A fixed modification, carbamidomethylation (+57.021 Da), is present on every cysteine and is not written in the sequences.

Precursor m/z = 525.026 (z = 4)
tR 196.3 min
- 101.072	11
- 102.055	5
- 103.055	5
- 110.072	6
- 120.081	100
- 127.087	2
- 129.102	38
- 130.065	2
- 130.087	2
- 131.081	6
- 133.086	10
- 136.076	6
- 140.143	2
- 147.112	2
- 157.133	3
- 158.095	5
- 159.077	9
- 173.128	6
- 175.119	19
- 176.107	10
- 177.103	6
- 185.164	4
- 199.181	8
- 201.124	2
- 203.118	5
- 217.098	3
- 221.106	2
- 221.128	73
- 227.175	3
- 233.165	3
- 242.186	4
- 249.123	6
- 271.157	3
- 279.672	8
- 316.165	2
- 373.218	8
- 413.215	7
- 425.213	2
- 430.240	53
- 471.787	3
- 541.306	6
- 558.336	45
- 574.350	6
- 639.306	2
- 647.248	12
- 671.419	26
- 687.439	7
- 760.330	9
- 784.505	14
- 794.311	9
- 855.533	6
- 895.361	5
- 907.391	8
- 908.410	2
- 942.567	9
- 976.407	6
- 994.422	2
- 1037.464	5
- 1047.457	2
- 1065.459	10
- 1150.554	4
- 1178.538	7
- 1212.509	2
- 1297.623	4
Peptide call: TFEDRMDLFSALIKGPTR
Probability: 99%
PTMs: none
Molecular formula: C93H149N25O28S
Monoisotopic mass: 2096.0725 Da
Matched intensity: 65%
Bond coverage: 10 of 17
Protein: (E3-independent) E2 ubiquitin-conjugating enzyme (UBE2O, Q9C0C9)
Interpreted peaks: 102.055 (E immonium), 120.081 (F immonium), 131.081 (internal SA-CO), 158.095 (y1-NH3), 159.077 (internal SA), 175.119 (y1), 199.181 (internal LI-CO), 221.128 (a2), 227.175 (internal LI), 242.186 (internal IK), 249.123 (b2), 271.157 (y5-NH3++), 279.672 (y5++), 373.218 (y3), 413.215 (y4-NH3), 430.240 (y4), 471.787 (y9++), 541.306 (y5-NH3), 558.336 (y5), 671.419 (y6), 784.505 (y7), 855.533 (y8), 895.361 (b7), 942.567 (y9)

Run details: The origin of the sample is Homo sapiens. Sample details: material: peripheral blood mononuclear cells; treatment: untreated control; extract: cytoplasmic proteins; method: LC-MS/MS, Q Exactive. Digestion protease: trypsin. MS/MS fragmentation: HCD.